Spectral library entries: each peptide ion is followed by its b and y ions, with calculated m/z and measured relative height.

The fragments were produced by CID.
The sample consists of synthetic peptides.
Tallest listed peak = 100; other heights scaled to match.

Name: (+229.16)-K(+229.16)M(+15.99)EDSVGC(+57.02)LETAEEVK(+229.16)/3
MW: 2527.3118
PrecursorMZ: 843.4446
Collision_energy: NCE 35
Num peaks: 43
294.218 1 b1^2+
302.697 1 y3^2+
367.218 2 y4^2+
376.276 37 y1
402.737 1 y5^2+
432.257 2 b3^2+
453.261 2 y6^2+
475.344 21 y2
489.770 34 b4^2+
517.782 1 y7^2+
533.286 5 b5^2+
574.324 3 y8^2+
582.820 6 b6^2+
587.428 7 b1
604.387 22 y3
611.331 11 b7^2+
654.339 2 y9^2+
682.850 4 y10^2+
691.346 21 b8^2+
732.384 6 y11^2+
733.429 31 y4
734.464 20 b2
747.888 16 b9^2+
804.466 24 y5
812.410 100 b10^2+
833.414 11 y13^2+
863.506 19 b3
898.452 20 b12^2+
905.514 31 y6
962.973 21 b13^2+
971.453 6 y15^2+
978.533 4 b4
1027.495 26 b14^2+
1034.557 14 y7
1065.565 2 b5
1077.029 13 b15^2+
1147.641 7 y8
1164.633 2 b6
1221.655 1 b7
1364.693 5 y10
1463.761 1 y11
1494.770 2 b9
1550.793 6 y12

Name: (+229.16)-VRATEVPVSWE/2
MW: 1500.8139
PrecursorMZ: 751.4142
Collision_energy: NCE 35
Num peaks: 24
329.239 4 b1
334.140 7 y2
393.737 13 b5^2+
421.172 8 y3
443.271 16 b6^2+
485.340 3 b2
491.798 33 b7^2+
541.332 42 b8^2+
556.377 6 b3
584.848 72 b9^2+
587.299 3 y10^2+
617.293 56 y5
657.424 6 b4
677.888 65 b10^2+
716.361 20 y6
786.467 44 b5
845.404 2 y7
885.536 100 b6
946.452 1 y8
982.588 1 b7
1017.489 1 y9
1081.657 40 b8
1168.689 25 b9
1173.590 2 y10

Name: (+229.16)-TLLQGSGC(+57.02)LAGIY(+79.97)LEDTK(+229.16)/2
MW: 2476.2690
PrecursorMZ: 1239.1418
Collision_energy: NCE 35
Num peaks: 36
376.276 6 y1
444.302 7 b2
477.323 28 y2
557.386 13 b3
592.350 7 y3
685.445 16 b4
716.370 1 y10^2+
721.393 5 y4
742.466 7 b5
824.896 1 y12^2+
829.498 9 b6
834.477 8 y5
868.412 3 y13^2+
886.520 8 b7
896.923 2 y14^2+
960.952 2 y15^2+
1017.494 3 y16^2+
1046.550 22 b8
1074.036 3 y17^2+
1077.507 20 y6
1159.634 28 b9
1190.591 100 y7
1230.671 4 b10
1247.612 17 y8
1287.693 10 b11
1318.649 18 y9
1400.777 17 b12
1431.733 8 y10
1591.764 2 y11
1643.807 3 b13
1648.786 11 y12
1735.818 5 y13
1756.891 3 b14
1792.839 11 y14
1885.933 6 b15
1920.898 2 y15

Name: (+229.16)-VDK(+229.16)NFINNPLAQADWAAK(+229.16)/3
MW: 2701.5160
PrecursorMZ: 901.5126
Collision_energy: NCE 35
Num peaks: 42
329.239 1 b1
376.276 11 y1
410.232 2 y5^2+
444.266 12 b2
447.313 20 y2
458.287 3 b4^2+
518.350 24 y3
531.821 8 b5^2+
588.363 13 b6^2+
645.385 18 b7^2+
650.367 8 y10^2+
702.406 100 b8^2+
704.429 57 y4
750.932 27 b9^2+
801.523 3 b3
807.474 76 b10^2+
819.456 42 y5
820.952 15 y13^2+
842.993 44 b11^2+
890.493 26 y6
907.022 25 b12^2+
915.566 3 b4
942.541 37 b13^2+
951.507 1 y15^2+
1000.054 100 b14^2+
1018.552 30 y7
1062.635 6 b5
1089.589 31 y8
1093.094 24 b15^2+
1128.613 32 b16^2+
1130.136 16 y16^2+
1164.131 13 b17^2+
1175.719 9 b6
1187.650 4 y17^2+
1202.673 4 y9
1289.762 9 b7
1299.726 18 y10
1403.805 16 b8
1413.769 3 y11
1527.812 3 y12
1613.942 1 b10
1684.979 2 b11

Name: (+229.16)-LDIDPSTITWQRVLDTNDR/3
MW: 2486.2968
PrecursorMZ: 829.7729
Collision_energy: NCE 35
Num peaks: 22
343.254 3 b1
458.281 14 b2
505.237 38 y4
571.365 3 b3
620.263 2 y5
686.392 63 b4
733.348 3 y6
758.897 1 y12^2+
783.445 1 b5
809.421 4 y13^2+
870.477 2 b6
877.986 3 b13^2+
901.463 100 y15^2+
934.528 5 b14^2+
971.525 3 b7
992.041 72 b15^2+
1015.519 8 y17^2+
1073.032 4 y18^2+
1084.609 2 b8
1099.586 3 b17^2+
1157.100 20 b18^2+
1185.656 1 b9

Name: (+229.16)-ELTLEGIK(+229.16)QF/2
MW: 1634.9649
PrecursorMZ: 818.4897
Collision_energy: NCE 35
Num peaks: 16
359.213 39 b1
472.297 30 b2
573.345 45 b3
651.403 42 y3
671.921 100 b8^2+
686.429 38 b4
735.950 78 b9^2+
764.487 10 y4
821.508 56 y5
872.493 26 b6
950.551 42 y6
985.577 31 b7
1063.635 31 y7
1164.683 42 y8
1277.767 32 y9
1342.835 3 b8

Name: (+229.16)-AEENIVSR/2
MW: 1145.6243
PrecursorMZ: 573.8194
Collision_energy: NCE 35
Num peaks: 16
175.119 22 y1
262.151 7 y2
301.207 21 b1
359.198 4 y6^2+
361.219 8 y3
423.719 1 y7^2+
430.250 42 b2
474.303 11 y4
559.292 90 b3
588.346 58 y5
673.335 71 b4
717.389 48 y6
786.419 100 b5
846.432 33 y7
885.488 84 b6
972.520 54 b7

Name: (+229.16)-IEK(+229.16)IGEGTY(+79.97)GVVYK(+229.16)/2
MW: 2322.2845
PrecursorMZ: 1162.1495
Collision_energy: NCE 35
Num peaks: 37
343.254 3 b1
376.276 34 y1
472.297 14 b2
539.339 49 y2
598.302 2 y8^2+
638.407 26 y3
643.890 5 b8^2+
662.823 3 y9^2+
691.334 1 y10^2+
737.476 4 y4
765.404 3 b9^2+
793.915 4 b10^2+
794.497 18 y5
829.555 58 b3
843.449 10 b11^2+
892.984 14 b12^2+
926.505 18 y12^2+
942.639 84 b4
974.515 9 b13^2+
991.026 8 y13^2+
999.660 23 b5
1037.527 12 y6
1128.703 100 b6
1138.575 24 y7
1185.724 9 b7
1195.596 60 y8
1286.772 13 b8
1324.639 4 y9
1381.660 53 y10
1494.744 22 y11
1529.802 7 b9
1586.823 2 b10
1685.892 18 b11
1784.960 24 b12
1852.002 7 y12
1948.023 18 b13
1981.045 2 y13

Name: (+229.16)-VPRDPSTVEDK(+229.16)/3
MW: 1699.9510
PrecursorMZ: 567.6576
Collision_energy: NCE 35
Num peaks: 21
291.700 11 b3^2+
329.239 20 b1
349.213 100 b4^2+
376.276 45 y1
426.291 1 b2
441.256 4 b6^2+
491.303 26 y2
502.777 2 y7^2+
541.314 9 b8^2+
605.835 20 b9^2+
620.345 31 y3
663.349 68 b10^2+
686.867 46 y10^2+
697.419 10 b4
719.414 12 y4
820.461 7 y5
907.493 1 y6
982.552 1 b7
1004.546 33 y7
1119.573 1 y8
1210.663 1 b9

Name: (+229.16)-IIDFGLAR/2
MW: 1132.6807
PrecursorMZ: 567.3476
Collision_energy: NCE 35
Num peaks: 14
175.119 38 y1
246.156 4 y2
343.254 100 b1
359.240 8 y3
416.262 12 y4
456.338 74 b2
563.330 66 y5
571.365 91 b3
678.357 25 y6
718.434 12 b4
775.455 66 b5
791.441 87 y7
888.539 68 b6
959.576 55 b7

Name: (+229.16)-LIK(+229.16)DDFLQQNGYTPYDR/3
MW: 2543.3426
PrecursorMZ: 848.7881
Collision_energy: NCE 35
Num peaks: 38
343.254 30 b1
407.690 5 y6^2+
456.338 30 b2
464.815 75 b4^2+
550.262 40 y4
557.252 15 y9^2+
595.863 30 b6^2+
621.281 15 y10^2+
651.310 25 y5
652.405 40 b7^2+
677.823 30 y11^2+
716.434 85 b8^2+
780.464 15 b9^2+
808.871 20 y13^2+
813.596 30 b3
814.373 45 y6
837.485 25 b10^2+
865.996 10 b11^2+
866.384 25 y14^2+
871.394 40 y7
928.623 15 b4
947.527 35 b12^2+
985.437 35 y8
998.051 65 b13^2+
1043.650 15 b5
1045.013 15 y15^2+
1046.578 5 b14^2+
1101.555 25 y16^2+
1113.496 20 y9
1128.109 10 b15^2+
1185.623 100 b16^2+
1190.719 10 b6
1241.555 20 y10
1303.803 15 b7
1354.639 30 y11
1431.861 10 b8
1501.707 35 y12
1616.734 15 y13

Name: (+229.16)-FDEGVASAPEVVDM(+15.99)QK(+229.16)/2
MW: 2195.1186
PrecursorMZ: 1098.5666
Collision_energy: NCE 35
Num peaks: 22
376.276 10 y1
492.266 70 b2
621.308 30 b3
651.370 50 y3
678.330 30 b4
766.397 10 y4
777.398 70 b5
848.435 60 b6
865.465 10 y5
935.467 50 b7
964.534 10 y6
1006.504 100 b8
1190.629 90 y8
1232.600 20 b10
1261.666 20 y9
1331.668 20 b11
1348.698 20 y10
1419.735 30 y11
1430.736 20 b12
1545.763 60 b13
1575.825 10 y13
1704.868 10 y14

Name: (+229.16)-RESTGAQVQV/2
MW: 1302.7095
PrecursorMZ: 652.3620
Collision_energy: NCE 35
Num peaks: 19
246.145 10 y2
345.213 7 y3
380.711 3 b5^2+
416.230 7 b6^2+
473.272 3 y4
480.259 82 b7^2+
515.314 39 b2
529.793 64 b8^2+
544.309 3 y5
602.346 100 b3
702.378 2 y7
703.394 6 b4
760.415 7 b5
789.410 5 y8
831.452 28 b6
918.453 1 y9
959.511 66 b7
1058.579 74 b8
1186.638 2 b9